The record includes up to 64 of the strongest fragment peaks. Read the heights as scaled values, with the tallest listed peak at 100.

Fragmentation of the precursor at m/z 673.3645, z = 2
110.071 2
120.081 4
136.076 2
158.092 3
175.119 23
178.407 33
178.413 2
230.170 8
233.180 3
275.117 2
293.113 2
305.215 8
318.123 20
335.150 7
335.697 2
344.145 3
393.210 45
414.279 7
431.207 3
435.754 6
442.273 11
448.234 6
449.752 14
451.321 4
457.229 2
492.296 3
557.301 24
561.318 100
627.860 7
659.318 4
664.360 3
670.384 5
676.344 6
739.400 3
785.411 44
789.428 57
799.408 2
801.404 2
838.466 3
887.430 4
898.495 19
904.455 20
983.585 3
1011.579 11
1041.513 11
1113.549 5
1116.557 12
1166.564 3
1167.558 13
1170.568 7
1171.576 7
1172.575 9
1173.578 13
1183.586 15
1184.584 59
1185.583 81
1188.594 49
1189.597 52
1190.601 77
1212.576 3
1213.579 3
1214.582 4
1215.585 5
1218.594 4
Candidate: [+304.2071]-HDLDLIC[+57.0215]R, 0.99
Modifications: a TMTpro tag on the N-terminus and carbamidomethylation on C7
Chemical formula: C51[13C]7H97N15[15N]2O17S
Precursor error: -0.0 ppm
Share of listed intensity explained: 47%
Backbone bonds with an ion: 7 of 7
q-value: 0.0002
Neutral mass: 1344.714 Da
Peak labels: imm. H (110.07); y_1-NH3 (158.09); y_1 (175.12); cleaved tag (305.22); y_2-NH3 (318.12); y_2 (335.15); internal-DLD (344.15); b_4(2+) (393.21); a_1 (414.28); y_3-NH3 (431.21); b_1 (442.27); y_3 (448.23); b_5(2+) (449.75); internal-DLDL (457.23); b_2 (557.30); y_4 (561.32); y_5-NH3 (659.32); precursor-H2O(2+) (664.36); b_3 (670.38); y_5 (676.34); b_4 (785.41); y_6 (789.43); y_7-NH3 (887.43); b_5 (898.50); y_7 (904.46); a_6 (983.59); b_6 (1011.58)

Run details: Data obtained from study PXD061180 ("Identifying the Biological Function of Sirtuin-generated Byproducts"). Sampled organism(s): Homo sapiens. Digest: trypsin. Precursors were fragmented using HCD; instrument: Orbitrap Fusion Lumos.